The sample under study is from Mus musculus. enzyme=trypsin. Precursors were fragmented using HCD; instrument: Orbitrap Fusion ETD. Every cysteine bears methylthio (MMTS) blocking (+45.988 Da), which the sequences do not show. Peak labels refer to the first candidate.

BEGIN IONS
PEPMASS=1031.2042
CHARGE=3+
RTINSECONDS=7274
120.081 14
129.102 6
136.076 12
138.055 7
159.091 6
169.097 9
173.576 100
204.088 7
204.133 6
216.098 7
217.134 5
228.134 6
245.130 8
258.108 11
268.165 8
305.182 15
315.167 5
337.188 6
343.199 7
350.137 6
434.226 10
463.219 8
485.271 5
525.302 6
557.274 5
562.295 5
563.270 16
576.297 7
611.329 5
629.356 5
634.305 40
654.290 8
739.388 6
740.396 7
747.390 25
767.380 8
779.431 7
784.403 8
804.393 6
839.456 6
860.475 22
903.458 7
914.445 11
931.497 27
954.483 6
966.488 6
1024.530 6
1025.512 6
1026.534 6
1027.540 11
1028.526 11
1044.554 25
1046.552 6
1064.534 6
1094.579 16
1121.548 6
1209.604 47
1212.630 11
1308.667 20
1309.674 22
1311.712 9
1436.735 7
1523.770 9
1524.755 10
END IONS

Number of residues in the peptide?
Peptide length = 29 residues.

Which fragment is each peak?
ion	m/z
immonium F	120.081
y(1)-H2O	129.102
immonium Y	136.076
immonium W	159.091
int. PA	169.097
y(2)	204.133
int. SQ	216.098
int. NL	228.134
b(3)	258.108
int. PAV	268.165
y(3)	305.182
int. SQV	315.167
int. DYA	350.137
y(4)	434.226
int. DYAL	463.219
int. PAVSGL	525.302
b(5)	557.274
y(5)	563.270
y(6)	634.305
b(6)-NH3	654.290
y(7)	747.390
b(7)-NH3	767.380
b(7)	784.403
y(8)	860.475
b(8)-NH3	914.445
y(9)	931.497
y(20) 2+	1024.530
b(9)-H2O	1026.534
b(9)-NH3	1027.540
b(9)	1044.554
y(10)	1094.579
y(11)	1209.604
b(11)	1212.630
y(12)	1308.667
y(12) iso1	1309.674
b(12)	1311.712
y(13)	1436.735
y(14)	1523.770

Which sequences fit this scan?
AEGLWNLFLPAVSGLSQVDYALIAEETGK
Confidence in the match: 0.99

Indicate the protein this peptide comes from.
Acyl-CoA dehydrogenase family member 11 (Acad11, Q80XL6), residues 429 to 457.